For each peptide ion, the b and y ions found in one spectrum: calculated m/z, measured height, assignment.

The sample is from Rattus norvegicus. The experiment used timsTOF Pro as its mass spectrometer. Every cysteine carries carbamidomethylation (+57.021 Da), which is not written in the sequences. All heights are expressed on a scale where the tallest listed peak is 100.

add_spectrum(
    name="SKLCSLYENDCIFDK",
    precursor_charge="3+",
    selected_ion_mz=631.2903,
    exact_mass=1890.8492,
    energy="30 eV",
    mz=[409.208, 576.281, 262.140, 742.331, 702.311, 426.718, 838.868, 489.249, 852.428, 689.365, 797.350, 1040.435, 682.323, 911.393, 981.471, 1203.499, 522.292],
    abundance=[100, 93, 85, 78, 72, 67, 55, 52, 46, 38, 38, 29, 28, 28, 18, 8, 7],
    label=["y3", "b5", "y2", "b12²⁺", "y11²⁺", "b7²⁺", "y13²⁺", "b4", "b7", "b6", "y6", "y8", "y5", "y7", "b8", "y9", "y4"]
)

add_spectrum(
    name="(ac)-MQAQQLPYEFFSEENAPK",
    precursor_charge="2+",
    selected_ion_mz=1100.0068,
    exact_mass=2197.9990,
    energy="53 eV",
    mz=[839.408, 373.154, 501.213, 687.331, 774.363, 1457.658, 742.355, 629.271, 558.288, 1068.500],
    abundance=[100, 84, 73, 68, 56, 51, 47, 44, 31, 31],
    label=["b7", "b3", "b4", "y6", "y7", "y12", "b6", "b5", "y5", "y9"]
)

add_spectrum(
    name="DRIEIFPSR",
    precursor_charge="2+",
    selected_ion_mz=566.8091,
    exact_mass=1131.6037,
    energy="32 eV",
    mz=[359.204, 619.356, 774.414, 748.399, 514.262, 627.346, 506.272, 861.483, 958.499],
    abundance=[100, 91, 80, 72, 69, 54, 38, 32, 26],
    label=["y3", "y5", "b6", "y6", "b4", "b5", "y4", "y7", "b8"]
)

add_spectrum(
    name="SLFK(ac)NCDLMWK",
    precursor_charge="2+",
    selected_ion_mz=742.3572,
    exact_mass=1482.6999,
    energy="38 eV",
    mz=[966.417, 464.233, 852.374, 1136.523, 577.317, 333.192, 692.344, 518.297, 792.371, 1283.591, 348.192, 632.340, 201.123, 907.398, 1020.482, 1151.522, 1337.602],
    abundance=[100, 47, 41, 37, 36, 30, 26, 25, 14, 13, 12, 12, 10, 10, 9, 6, 4],
    label=["y7", "y3", "y6", "y8", "y4", "y2", "y5", "b4", "b6", "y9", "b3", "b5", "b2", "b7", "b8", "b9", "b10"]
)

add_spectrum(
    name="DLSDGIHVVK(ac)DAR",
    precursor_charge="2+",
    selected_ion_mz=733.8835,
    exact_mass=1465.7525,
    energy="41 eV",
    mz=[630.357, 361.183, 531.289, 729.425, 866.484, 1036.590, 738.342, 488.199, 1151.617, 246.156, 936.479, 979.568, 316.150, 1106.584, 1221.611, 837.410, 601.283],
    abundance=[100, 87, 86, 68, 64, 61, 58, 56, 51, 50, 50, 49, 48, 38, 23, 19, 9],
    label=["y5", "y3", "y4", "y6", "y7", "y9", "b7", "b5", "y10", "y2", "b9", "y8", "b3", "b10", "b11", "b8", "b6"]
)

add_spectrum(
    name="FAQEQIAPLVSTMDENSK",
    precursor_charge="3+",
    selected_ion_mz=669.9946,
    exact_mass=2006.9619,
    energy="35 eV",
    mz=[717.357, 911.378, 610.795, 998.531, 456.192, 723.298, 646.314, 347.171, 1010.446, 824.345, 788.394, 1220.583, 476.214, 604.273, 592.257, 477.230, 885.446],
    abundance=[100, 97, 60, 60, 58, 51, 48, 47, 43, 40, 38, 36, 34, 34, 28, 17, 13],
    label=["b6", "y8", "y11²⁺", "b9", "y8²⁺", "y6", "y12²⁺", "b3", "y9", "y7", "b7", "y11", "b4", "b5", "y5", "y4", "b8"]
)

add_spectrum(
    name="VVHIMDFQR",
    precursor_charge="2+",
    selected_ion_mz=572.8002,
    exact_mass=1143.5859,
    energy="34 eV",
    mz=[696.313, 809.397, 336.203, 946.456, 450.246, 565.273, 695.354, 303.178, 1045.525, 842.423, 970.482, 580.328, 449.287],
    abundance=[100, 100, 77, 43, 36, 17, 13, 12, 11, 10, 9, 6, 4],
    label=["y5", "y6", "b3", "y7", "y3", "y4", "b6", "y2", "y8", "b7", "b8", "b5", "b4"]
)

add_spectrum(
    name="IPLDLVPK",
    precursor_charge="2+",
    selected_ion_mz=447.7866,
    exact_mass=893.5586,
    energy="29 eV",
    mz=[552.339, 571.345, 439.255, 781.482, 456.318, 244.166, 684.429, 651.408],
    abundance=[100, 84, 65, 65, 57, 50, 41, 40],
    label=["b5", "y5", "b4", "y7", "y4", "y2", "y6", "b6"]
)

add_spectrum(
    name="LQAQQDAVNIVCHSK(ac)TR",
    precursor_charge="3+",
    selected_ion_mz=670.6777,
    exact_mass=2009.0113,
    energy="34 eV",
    mz=[335.685, 785.394, 578.798, 670.363, 242.150, 884.942, 313.187, 721.364, 628.332, 663.851, 948.971, 1042.546, 849.423, 755.368, 1156.589, 684.331, 929.462, 441.246, 533.304, 830.394, 1255.658],
    abundance=[100, 90, 85, 71, 69, 66, 63, 58, 50, 48, 48, 46, 44, 40, 39, 36, 36, 33, 32, 30, 29],
    label=["y5²⁺", "y13²⁺", "y9²⁺", "y5", "b2", "y15²⁺", "b3", "y12²⁺", "y10²⁺", "y11²⁺", "y16²⁺", "y8", "y14²⁺", "b7", "y9", "b6", "y7", "b4", "y4", "y6", "y10"]
)

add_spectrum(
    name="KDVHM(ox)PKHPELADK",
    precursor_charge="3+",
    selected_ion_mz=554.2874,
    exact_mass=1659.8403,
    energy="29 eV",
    mz=[809.415, 591.303, 709.366, 659.832, 672.356, 426.723, 766.880, 575.304, 480.257, 757.875],
    abundance=[100, 89, 81, 67, 54, 43, 43, 41, 36, 34],
    label=["y7", "y10²⁺", "y12²⁺", "y11²⁺", "y6", "b7²⁺", "y13²⁺", "y5", "b4", "b13²⁺"]
)

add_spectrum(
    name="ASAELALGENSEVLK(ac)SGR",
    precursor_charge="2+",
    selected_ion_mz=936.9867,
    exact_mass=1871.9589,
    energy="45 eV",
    mz=[359.156, 543.277, 472.240, 489.278, 713.383, 1217.612, 602.362, 656.361, 701.430, 917.505, 842.425, 319.172, 1330.696, 232.140, 1160.591, 1271.611, 830.473, 1401.733, 1031.548, 1043.500, 1643.860, 1172.543, 1384.695, 956.468],
    abundance=[100, 95, 67, 67, 64, 62, 57, 56, 54, 44, 43, 40, 40, 35, 35, 34, 30, 28, 27, 24, 22, 20, 18, 6],
    label=["b4", "b6", "b5", "y4", "b8", "y11", "y5", "b7", "y6", "y8", "b9", "y3", "y12", "y2", "y10", "b13", "y7", "y13", "y9", "b11", "y15", "b12", "b14", "b10"]
)

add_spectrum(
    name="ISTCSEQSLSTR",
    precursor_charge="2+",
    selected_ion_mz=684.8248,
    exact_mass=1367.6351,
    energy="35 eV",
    mz=[678.276, 563.315, 806.335, 820.416, 1255.558, 691.373, 476.283, 907.448, 1168.526, 302.171],
    abundance=[100, 95, 85, 79, 76, 71, 67, 56, 35, 27],
    label=["b6", "y5", "b7", "y7", "y11", "y6", "y4", "y8", "y10", "b3"]
)